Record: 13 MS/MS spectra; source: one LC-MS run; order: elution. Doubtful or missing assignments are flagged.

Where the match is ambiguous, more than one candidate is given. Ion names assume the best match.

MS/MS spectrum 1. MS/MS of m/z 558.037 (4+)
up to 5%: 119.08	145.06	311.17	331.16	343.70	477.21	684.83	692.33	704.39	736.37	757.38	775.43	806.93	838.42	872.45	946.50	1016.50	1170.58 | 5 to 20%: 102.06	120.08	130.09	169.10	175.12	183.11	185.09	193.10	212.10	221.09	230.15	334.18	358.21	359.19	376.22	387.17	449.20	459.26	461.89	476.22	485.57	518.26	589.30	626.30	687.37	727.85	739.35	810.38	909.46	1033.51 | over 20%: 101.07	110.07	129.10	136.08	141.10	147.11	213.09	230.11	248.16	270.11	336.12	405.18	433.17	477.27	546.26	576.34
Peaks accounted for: {"101.07": "Imm-Q", "110.07": "Imm-H", "129.10": "y1-H2O", "130.09": "y1-NH3", "136.08": "Imm-Y", "141.10": "a2", "145.06": "SG internal", "147.11": "y1", "169.10": "b2", "185.09": "PD-CO internal", "193.10": "GY-CO internal", "212.10": "TQ-H2O internal", "213.09": "PD internal", "221.09": "GY internal", "230.11": "TQ internal", "230.15": "y2-H2O", "248.16": "y2", "270.11": "PDG internal", "331.16": "TQT internal", "334.18": "GYI internal", "336.12": "DGY internal", "343.70": "y6-H2O(2+)", "358.21": "y3-H2O", "359.19": "y3-NH3", "376.22": "y3", "433.17": "PDGY internal", "449.20": "DGYI internal", "459.26": "y4-H2O", "477.27": "y4", "485.57": "b14(3+)", "576.34": "y5", "684.83": "y13-NH3(2+)", "687.37": "y6-NH3", "704.39": "y6", "727.85": "b14(2+)", "757.38": "y14(2+)", "775.43": "y7", "806.93": "y15(2+)", "872.45": "y8-NH3", "946.50": "y9", "1016.50": "y10-NH3", "1033.51": "y10", "1170.58": "y11"}
Sequence: APDGYIVKSQHSGNAQVTQTK, probability 0.99
PTMs: none; Bond coverage: 13 of 20; Stretches of unproven order: A1-P2, D3-I6, K8-Q10, G13-N14

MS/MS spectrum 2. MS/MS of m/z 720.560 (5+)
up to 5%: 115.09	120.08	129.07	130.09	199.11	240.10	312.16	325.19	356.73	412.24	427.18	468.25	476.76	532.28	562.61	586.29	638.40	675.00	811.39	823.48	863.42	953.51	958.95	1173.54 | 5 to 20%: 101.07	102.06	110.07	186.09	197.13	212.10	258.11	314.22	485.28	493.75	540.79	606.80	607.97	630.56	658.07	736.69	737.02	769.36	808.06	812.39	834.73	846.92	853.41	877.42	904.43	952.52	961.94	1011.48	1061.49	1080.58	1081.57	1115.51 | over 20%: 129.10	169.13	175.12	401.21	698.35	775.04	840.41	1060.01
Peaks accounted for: {"101.07": "Imm-Q", "102.06": "Imm-E", "169.13": "PV-CO internal", "175.12": "y1", "186.09": "GQ internal", "197.13": "PV internal", "212.10": "PN internal", "240.10": "QE-H2O internal", "258.11": "QE internal", "312.16": "PVD internal", "314.22": "b3", "325.19": "PNI internal", "401.21": "y3", "412.24": "b8(2+)", "427.18": "PVDD internal", "468.25": "b9-NH3(2+)", "476.76": "b9(2+)", "493.75": "y8(2+)", "532.28": "b10-NH3(2+)", "540.79": "b10(2+)", "606.80": "y10(2+)", "607.97": "y15(3+)", "638.40": "b6", "698.35": "y18(3+)", "736.69": "y19(3+)", "775.04": "y20(3+)", "808.06": "y21(3+)", "823.48": "b8", "840.41": "y22(3+)", "853.41": "y14-NH3(2+)", "952.52": "b9", "1080.58": "b10"}
Sequence: KGKPNIGQEQPVDDAAEVPQREPEKERGDPER, probability 0.90
PTMs: none; Bond coverage: 14 of 31; Stretches of unproven order: K1-K3, P4-I6, G7-Q8, A15-E17, V18-E22, P23-E24, K25-D29, P30-E31

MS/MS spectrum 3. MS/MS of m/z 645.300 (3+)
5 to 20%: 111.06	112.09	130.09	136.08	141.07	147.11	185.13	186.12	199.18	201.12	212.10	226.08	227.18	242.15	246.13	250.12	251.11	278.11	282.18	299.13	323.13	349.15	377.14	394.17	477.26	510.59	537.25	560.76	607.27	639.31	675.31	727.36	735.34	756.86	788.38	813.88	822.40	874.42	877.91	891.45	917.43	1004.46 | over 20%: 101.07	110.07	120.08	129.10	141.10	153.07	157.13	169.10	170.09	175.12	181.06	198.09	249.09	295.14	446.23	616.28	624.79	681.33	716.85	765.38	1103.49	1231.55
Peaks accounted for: {"101.07": "Imm-Q", "112.09": "Imm-R-NH3", "120.08": "Imm-F", "136.08": "Imm-Y", "141.10": "PA-CO internal", "157.13": "AI-CO internal", "169.10": "PA internal", "175.12": "y1", "185.13": "AI internal", "212.10": "NP internal", "242.15": "IQ internal", "282.18": "PAI internal", "377.14": "a3", "446.23": "y6(2+)", "477.26": "y3-NH3", "510.59": "y12(3+)", "560.76": "y8(2+)", "616.28": "y9-NH3(2+)", "624.79": "y9(2+)", "639.31": "PAIQND internal", "681.33": "y10(2+)", "716.85": "y11(2+)", "727.36": "y5-NH3", "756.86": "y12-NH3(2+)", "765.38": "y12(2+)", "813.88": "y13-NH3(2+)", "822.40": "y13(2+)", "874.42": "y6-NH3", "891.45": "y6", "1103.49": "y8-NH3", "1231.55": "y9-NH3"}
Sequence: [+42.0106]-M[+15.9949]TNPAIQNDFSYYRR, probability 0.99
PTMs: acetylation on the N-terminus and oxidation on M1; Bond coverage: 8 of 14; Stretches of unproven order: M1-T2, N8-D9, F10-R14

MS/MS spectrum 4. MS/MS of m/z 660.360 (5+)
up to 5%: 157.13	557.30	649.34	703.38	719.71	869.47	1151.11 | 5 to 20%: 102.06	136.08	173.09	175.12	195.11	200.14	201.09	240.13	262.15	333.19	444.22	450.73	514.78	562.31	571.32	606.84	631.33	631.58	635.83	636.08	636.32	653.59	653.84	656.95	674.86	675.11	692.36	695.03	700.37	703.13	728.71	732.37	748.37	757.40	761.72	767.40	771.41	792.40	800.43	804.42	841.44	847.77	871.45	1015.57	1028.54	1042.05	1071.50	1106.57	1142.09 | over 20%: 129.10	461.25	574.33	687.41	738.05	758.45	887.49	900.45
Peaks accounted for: {"102.06": "Imm-E", "173.09": "EA-CO internal", "175.12": "y1", "200.14": "AK internal", "201.09": "EA internal", "262.15": "y2", "333.19": "y3", "444.22": "y4-NH3", "450.73": "b8(2+)", "461.25": "y4", "514.78": "b9(2+)", "557.30": "y5-NH3", "562.31": "b10-H2O(2+)", "571.32": "b10(2+)", "574.33": "y5", "606.84": "b11(2+)", "656.95": "p-NH3(5+)", "687.41": "y6", "695.03": "b18(3+)", "700.37": "b6", "719.71": "y19(3+)", "738.05": "b19(3+)", "758.45": "y7", "761.72": "b20(3+)", "771.41": "b7", "804.42": "b21(3+)", "869.47": "y8-H2O", "887.49": "y8", "900.45": "b8", "1015.57": "y9", "1028.54": "b9", "1042.05": "b18(2+)", "1106.57": "b19(2+)", "1142.09": "b20(2+)"}
Sequence: KRAQSEAEKLAKERQEAEEAKEALLQASR, probability 0.90
PTMs: none; Bond coverage: 17 of 28; Stretches of unproven order: K1-E6, K12-E18

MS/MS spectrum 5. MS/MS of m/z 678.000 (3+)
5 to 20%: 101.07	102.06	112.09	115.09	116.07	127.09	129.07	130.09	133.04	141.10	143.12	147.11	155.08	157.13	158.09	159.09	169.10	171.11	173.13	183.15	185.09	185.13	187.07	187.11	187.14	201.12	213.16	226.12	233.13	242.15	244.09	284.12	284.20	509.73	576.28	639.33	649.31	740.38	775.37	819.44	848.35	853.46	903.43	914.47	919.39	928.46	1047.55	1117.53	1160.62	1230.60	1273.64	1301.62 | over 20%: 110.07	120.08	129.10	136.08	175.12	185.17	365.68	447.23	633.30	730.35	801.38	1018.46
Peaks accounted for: {"101.07": "Imm-Q", "102.06": "Imm-E", "112.09": "Imm-R-NH3", "120.08": "Imm-F", "127.09": "PG-CO internal", "129.07": "AG internal", "141.10": "AP-CO internal", "143.12": "a2", "155.08": "PG internal", "157.13": "LA-CO internal", "158.09": "y1-NH3", "169.10": "AP internal", "171.11": "b2", "175.12": "y1", "185.13": "LA internal", "185.17": "VL-CO internal", "187.07": "GE internal", "213.16": "VL internal", "226.12": "APG internal", "244.09": "QD internal", "284.12": "PGE internal", "284.20": "VLA internal", "365.68": "y8(2+)", "447.23": "y5", "509.73": "b9(2+)", "576.28": "y6", "633.30": "y7", "730.35": "y8", "775.37": "b7", "801.38": "y9", "903.43": "b8", "914.47": "y10", "1018.46": "b9", "1117.53": "b10"}
Sequence: VAERDGFQDVLAPGEGSAGR picked at isotope +1, probability 0.90
PTMs: none; Bond coverage: 11 of 19; Stretches of unproven order: V1-A2, E3-F7, G16-G19

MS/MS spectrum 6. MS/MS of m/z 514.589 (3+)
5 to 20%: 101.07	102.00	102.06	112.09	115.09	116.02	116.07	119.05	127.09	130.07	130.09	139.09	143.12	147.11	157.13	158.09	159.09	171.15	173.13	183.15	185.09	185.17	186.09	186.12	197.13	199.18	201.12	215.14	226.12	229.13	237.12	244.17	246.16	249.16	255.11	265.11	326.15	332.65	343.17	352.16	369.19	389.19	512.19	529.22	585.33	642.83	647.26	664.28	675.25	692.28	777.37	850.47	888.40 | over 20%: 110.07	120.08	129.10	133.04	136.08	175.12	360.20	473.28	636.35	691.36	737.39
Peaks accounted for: {"112.09": "Imm-R-NH3", "133.04": "a1", "136.08": "Imm-Y", "158.09": "y1-NH3", "175.12": "y1", "186.09": "NA internal", "197.13": "LT-H2O internal", "215.14": "LT internal", "229.13": "y2-NH3", "246.16": "y2", "265.11": "b4(2+)", "343.17": "y3-NH3", "360.20": "y3", "369.19": "PDR internal", "473.28": "y4", "512.19": "b4-NH3", "529.22": "b4", "585.33": "y9(2+)", "636.35": "y5", "642.83": "y10(2+)", "664.28": "a5", "675.25": "b5-NH3", "691.36": "y11(2+)", "692.28": "b5", "737.39": "y6", "850.47": "y7", "888.40": "b7-H2O"}
Sequence: C[+57.0215]PDRYLTYLNAR, probability 0.99
PTMs: carbamidomethylation on C1; Bond coverage: 11 of 11; Stretches of unproven order: none

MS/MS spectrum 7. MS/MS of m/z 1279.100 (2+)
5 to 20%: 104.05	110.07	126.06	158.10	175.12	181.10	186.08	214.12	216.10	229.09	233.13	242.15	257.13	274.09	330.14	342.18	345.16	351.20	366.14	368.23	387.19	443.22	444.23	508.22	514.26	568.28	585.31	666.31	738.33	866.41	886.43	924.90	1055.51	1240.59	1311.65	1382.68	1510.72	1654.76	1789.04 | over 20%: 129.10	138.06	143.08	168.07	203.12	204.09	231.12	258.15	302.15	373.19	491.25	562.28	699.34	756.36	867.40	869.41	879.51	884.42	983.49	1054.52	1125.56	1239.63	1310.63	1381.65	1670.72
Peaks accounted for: {"104.05": "Imm-M", "110.07": "Imm-H", "129.10": "y1-H2O", "143.08": "AA internal", "203.12": "a2", "214.12": "AAA internal", "216.10": "TN internal", "229.09": "NN internal", "231.12": "b2", "242.15": "VAA internal", "258.15": "y2-H2O", "302.15": "b3", "330.14": "TNN internal", "342.18": "NNL internal", "373.19": "b4", "387.19": "y3-NH3", "443.22": "TNNL internal", "444.23": "b5", "491.25": "y4", "562.28": "y5", "699.34": "y6", "756.36": "y7", "866.41": "y8-H2O", "867.40": "y8-NH3", "869.41": "b9-NH3", "884.42": "y8", "886.43": "b9", "983.49": "y9", "1054.52": "y10", "1125.56": "y11", "1239.63": "y12", "1310.63": "y13", "1381.65": "y14", "1510.72": "y15", "1654.76": "b17-H2O", "1670.72": "y16"}
Sequence: MVAAATNNLC[+57.0215]EAANAAVQGHASQEK picked at isotope +1, probability 0.80

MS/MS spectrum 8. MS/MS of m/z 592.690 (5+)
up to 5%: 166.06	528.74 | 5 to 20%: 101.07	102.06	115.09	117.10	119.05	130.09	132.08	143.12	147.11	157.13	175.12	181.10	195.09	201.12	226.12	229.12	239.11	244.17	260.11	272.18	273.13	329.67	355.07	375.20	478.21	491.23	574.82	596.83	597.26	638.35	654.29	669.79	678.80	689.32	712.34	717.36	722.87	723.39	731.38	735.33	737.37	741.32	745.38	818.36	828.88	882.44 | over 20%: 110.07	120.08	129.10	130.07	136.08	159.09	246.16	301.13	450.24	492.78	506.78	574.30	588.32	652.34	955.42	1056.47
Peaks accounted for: {"101.07": "Imm-Q", "102.06": "Imm-E", "110.07": "Imm-H", "136.08": "Imm-Y", "159.09": "Imm-W", "175.12": "y1", "239.11": "HT internal", "246.16": "y2", "273.13": "YH-CO internal", "301.13": "YH internal", "329.67": "b5(2+)", "375.20": "y3", "450.24": "b8(2+)", "478.21": "y8(2+)", "506.78": "b9(2+)", "528.74": "y9(2+)", "597.26": "y10(2+)", "652.34": "b11(2+)", "669.79": "y11-H2O(2+)", "678.80": "y11(2+)", "689.32": "y6", "712.34": "b6-NH3", "735.33": "y12(2+)", "745.38": "b12(2+)", "818.36": "y7", "882.44": "b8-NH3", "955.42": "y8", "1056.47": "y9"}
Sequence: SRREEALGLYQWIYHTHEDAQEAR picked at isotope +1, probability 0.90
PTMs: none; Bond coverage: 14 of 23; Stretches of unproven order: S1-E5, A6-G8, Y10-Q11, D19-Q21

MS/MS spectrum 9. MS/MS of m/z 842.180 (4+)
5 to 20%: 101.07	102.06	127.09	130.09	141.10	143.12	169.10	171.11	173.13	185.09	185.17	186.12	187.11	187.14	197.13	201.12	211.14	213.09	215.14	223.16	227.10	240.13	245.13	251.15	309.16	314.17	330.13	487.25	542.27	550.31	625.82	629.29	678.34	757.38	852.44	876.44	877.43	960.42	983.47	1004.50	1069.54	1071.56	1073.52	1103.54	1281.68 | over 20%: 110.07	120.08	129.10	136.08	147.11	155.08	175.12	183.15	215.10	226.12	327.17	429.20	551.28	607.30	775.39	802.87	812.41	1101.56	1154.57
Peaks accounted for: {"102.06": "Imm-E", "120.08": "Imm-F", "129.10": "y1-H2O", "130.09": "y1-NH3", "147.11": "y1", "226.12": "APG internal", "240.13": "AAP internal", "314.17": "b7(3+)", "327.17": "PGAT internal", "542.27": "y13-H2O(2+)", "550.31": "b4", "551.28": "y13(2+)", "607.30": "y7", "678.34": "y8", "757.38": "y9-H2O", "775.39": "y9", "812.41": "b6", "876.44": "y10", "1004.50": "y12", "1069.54": "b8", "1101.56": "y13", "1154.57": "y14-H2O", "1281.68": "b10"}
Sequence: RFVFFDKELVKEPLSN[+0.9840]DGAAPGATPASGSAASK, probability 0.85 / RFVFFDKELVKEPLSNDGAAPGATPASGSAASK picked at isotope +1, probability 0.05
The extra dalton could be deamidation or an isotope peak.
PTMs: deamidation on N16; Bond coverage: 12 of 32; Stretches of unproven order: R1-F4, F5-D6, L9-V10, K11-A20, G22-A23, S27-S32

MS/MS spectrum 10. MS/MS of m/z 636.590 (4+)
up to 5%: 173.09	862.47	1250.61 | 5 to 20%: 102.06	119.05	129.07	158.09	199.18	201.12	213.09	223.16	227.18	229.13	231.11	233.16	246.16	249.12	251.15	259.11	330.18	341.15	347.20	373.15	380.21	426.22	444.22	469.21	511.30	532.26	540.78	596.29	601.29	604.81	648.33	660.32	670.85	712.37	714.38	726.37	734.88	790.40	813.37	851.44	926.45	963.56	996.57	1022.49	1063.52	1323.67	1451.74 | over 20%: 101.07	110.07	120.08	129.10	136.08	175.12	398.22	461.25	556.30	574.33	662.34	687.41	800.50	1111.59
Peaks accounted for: {"101.07": "Imm-Q", "102.06": "Imm-E", "110.07": "Imm-H", "120.08": "Imm-F", "136.08": "Imm-Y", "158.09": "y1-NH3", "173.09": "TA internal", "175.12": "y1", "199.18": "LL-CO internal", "213.09": "DP internal", "223.16": "IH-CO internal", "227.18": "LL internal", "229.13": "y2-NH3", "233.16": "a2", "246.16": "y2", "251.15": "IH internal", "330.18": "y3-NH3", "341.15": "PDQ internal", "347.20": "y3", "380.21": "b3-H2O", "398.22": "b3", "444.22": "y4-NH3", "461.25": "y4", "469.21": "PDQQ internal", "511.30": "b4", "556.30": "b9(2+)", "574.33": "y5", "662.34": "b11(2+)", "687.41": "y6", "726.37": "b12(2+)", "790.40": "b13(2+)", "800.50": "y7", "963.56": "y8", "996.57": "b8", "1111.59": "b9", "1323.67": "b11", "1451.74": "b12"}
Sequence: FIHLLRSEDPDQQYLILNTAR picked at isotope +1, probability 0.90
PTMs: none; Bond coverage: 14 of 20; Stretches of unproven order: F1-H3, L5-E8, P10-D11

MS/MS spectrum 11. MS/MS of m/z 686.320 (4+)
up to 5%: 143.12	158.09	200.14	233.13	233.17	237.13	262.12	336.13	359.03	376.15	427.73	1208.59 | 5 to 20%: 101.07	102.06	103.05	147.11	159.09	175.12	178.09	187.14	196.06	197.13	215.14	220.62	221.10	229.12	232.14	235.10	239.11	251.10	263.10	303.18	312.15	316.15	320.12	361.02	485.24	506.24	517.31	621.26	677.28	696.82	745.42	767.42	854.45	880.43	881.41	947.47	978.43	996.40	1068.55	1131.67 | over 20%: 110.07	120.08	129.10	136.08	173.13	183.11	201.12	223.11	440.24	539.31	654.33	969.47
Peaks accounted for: {"101.07": "Imm-Q", "110.07": "Imm-H", "120.08": "Imm-F", "136.08": "Imm-Y", "158.09": "y1-NH3", "173.13": "TV-CO internal", "175.12": "y1", "183.11": "TV-H2O internal", "187.14": "LT-CO internal", "197.13": "LT-H2O internal", "201.12": "TV internal", "215.14": "LT internal", "220.62": "y4(2+)", "229.12": "DL internal", "232.14": "y2", "237.13": "VH internal", "263.10": "FD internal", "303.18": "y3", "316.15": "TVD internal", "320.12": "FDG internal", "376.15": "DPY internal", "427.73": "y8(2+)", "440.24": "y4", "485.24": "y9(2+)", "539.31": "y5", "654.33": "y6", "767.42": "y7", "854.45": "y8", "969.47": "y9", "1068.55": "y10"}
Sequence: [+42.0106]-QVFDGLHMDPYDLTVDSLDVHAGR, probability 0.90
PTMs: acetylation on the N-terminus; Bond coverage: 10 of 23; Stretches of unproven order: Q1-T14

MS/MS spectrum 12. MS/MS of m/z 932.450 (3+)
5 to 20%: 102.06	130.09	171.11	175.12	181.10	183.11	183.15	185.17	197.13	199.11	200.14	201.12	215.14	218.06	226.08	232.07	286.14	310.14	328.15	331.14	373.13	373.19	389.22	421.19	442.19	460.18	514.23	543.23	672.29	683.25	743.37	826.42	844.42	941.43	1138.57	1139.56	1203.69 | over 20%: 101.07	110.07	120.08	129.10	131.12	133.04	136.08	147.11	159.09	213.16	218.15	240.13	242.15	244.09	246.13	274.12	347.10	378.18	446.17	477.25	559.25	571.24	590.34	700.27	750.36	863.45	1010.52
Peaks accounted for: {"101.07": "Imm-Q", "102.06": "Imm-E", "120.08": "Imm-F", "129.10": "y1-H2O", "130.09": "y1-NH3", "133.04": "Imm-C(cam)", "147.11": "y1", "171.11": "TP-CO internal", "181.10": "TP-H2O internal", "185.17": "VL-CO internal", "199.11": "TP internal", "200.14": "y2-H2O", "201.12": "y2-NH3", "213.16": "VL internal", "218.06": "C[+57.0215]G internal", "218.15": "y2", "232.07": "C[+57.0215]A internal", "242.15": "IQ internal", "246.13": "a2", "274.12": "b2", "286.14": "GEV internal", "310.14": "PTE-H2O internal", "328.15": "PTE internal", "331.14": "b3", "347.10": "C[+57.0215]GE internal", "373.19": "C[+57.0215]IV internal", "378.18": "y3", "389.22": "IQF internal", "421.19": "FLC[+57.0215] internal", "446.17": "C[+57.0215]GEV internal", "460.18": "b4", "477.25": "y4", "559.25": "b5", "590.34": "y5", "743.37": "b7", "750.36": "y6", "826.42": "b8-H2O", "844.42": "b8", "863.45": "y7", "1010.52": "y8", "1138.57": "y9"}
Sequence: LC[+57.0215]GEVLATPTEN[+0.9840]EEIQFLC[+57.0215]IVC[+57.0215]AK, probability 0.50 / LC[+57.0215]GEVLATPTENEEIQ[+0.9840]FLC[+57.0215]IVC[+57.0215]AK, probability 0.35 / LC[+57.0215]GEVLATPTENEEIQFLC[+57.0215]IVC[+57.0215]AK picked at isotope +1, probability 0.10

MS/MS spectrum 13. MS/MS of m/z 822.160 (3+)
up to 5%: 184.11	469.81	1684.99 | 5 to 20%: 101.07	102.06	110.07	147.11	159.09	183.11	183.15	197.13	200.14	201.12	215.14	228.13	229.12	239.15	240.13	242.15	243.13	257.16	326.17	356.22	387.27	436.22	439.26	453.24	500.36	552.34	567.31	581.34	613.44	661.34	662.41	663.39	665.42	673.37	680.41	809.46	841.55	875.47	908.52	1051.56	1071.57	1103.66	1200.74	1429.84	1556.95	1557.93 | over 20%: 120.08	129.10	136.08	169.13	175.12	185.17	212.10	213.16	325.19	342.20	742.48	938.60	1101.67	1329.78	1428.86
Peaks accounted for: {"101.07": "Imm-Q", "102.06": "Imm-E", "136.08": "Imm-Y", "169.13": "PV-CO internal", "175.12": "y1", "184.11": "PN-CO internal", "185.17": "a2", "197.13": "PV internal", "200.14": "NI-CO internal", "201.12": "VE-CO internal", "212.10": "PN internal", "213.16": "b2", "215.14": "IE-CO internal", "228.13": "NI internal", "229.12": "VE internal", "242.15": "IQ internal", "243.13": "IE internal", "257.16": "y2-NH3", "325.19": "LPN internal", "326.17": "PVE internal", "342.20": "b3", "387.27": "y3", "439.26": "PVEL internal", "453.24": "PNIQ internal", "469.81": "y8(2+)", "500.36": "y4", "552.34": "b5", "581.34": "PNIQK internal", "613.44": "y5", "680.41": "PNIQKV internal", "742.48": "y6", "841.55": "y7", "938.60": "y8", "1101.67": "y9", "1200.74": "y10", "1329.78": "y11", "1428.86": "y12", "1556.95": "y13", "1684.99": "y14"}
Sequence: VIELPNIQKVEVYPVELLLVR picked at isotope +1, probability 0.90
PTMs: none; Bond coverage: 16 of 20; Stretches of unproven order: V1-I2, L4-P5, N6-I7, L19-V20

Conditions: The sample comes from Homo sapiens. Experimental condition: material: peripheral blood mononuclear cells; treatment: untreated control; extract: cytoplasmic proteins; method: LC-MS/MS, Q Exactive. enzyme=trypsin. MS/MS fragmentation: HCD.